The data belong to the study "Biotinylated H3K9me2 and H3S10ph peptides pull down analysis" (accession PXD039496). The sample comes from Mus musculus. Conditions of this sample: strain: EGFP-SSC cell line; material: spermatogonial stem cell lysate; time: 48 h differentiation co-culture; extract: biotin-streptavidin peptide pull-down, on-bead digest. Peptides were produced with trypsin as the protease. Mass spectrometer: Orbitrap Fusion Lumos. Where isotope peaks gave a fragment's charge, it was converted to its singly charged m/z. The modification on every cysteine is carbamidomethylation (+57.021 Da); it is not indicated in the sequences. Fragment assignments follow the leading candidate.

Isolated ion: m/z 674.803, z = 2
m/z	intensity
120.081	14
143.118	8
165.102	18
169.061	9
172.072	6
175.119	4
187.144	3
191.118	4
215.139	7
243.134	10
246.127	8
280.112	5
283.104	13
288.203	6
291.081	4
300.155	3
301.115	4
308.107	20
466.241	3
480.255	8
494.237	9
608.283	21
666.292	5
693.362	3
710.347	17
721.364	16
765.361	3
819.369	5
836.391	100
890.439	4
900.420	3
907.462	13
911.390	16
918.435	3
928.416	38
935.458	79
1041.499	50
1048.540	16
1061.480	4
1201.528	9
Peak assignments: 1041.499 -> y8 | 928.416 -> y7 | 308.107 -> b2 | 710.347 -> y6 | 911.390 -> y7-NH3 | 120.081 -> imm F | 1201.528 -> y9 | 480.255 -> y4 | 280.112 -> a2 | 666.292 -> p-NH3++ | 175.119 -> y1
Top candidate: FCIW(diox)TESAFR
Reliability: high, 90%
Share of listed intensity explained: 33%
Bonds covered: 6 of 9
Protein match: Large ribosomal subunit protein uL4 (Rpl4, Q9D8E6)
Precursor neutral mass: 1347.591 Da
Order taken from the database: T5-E6, S7-F9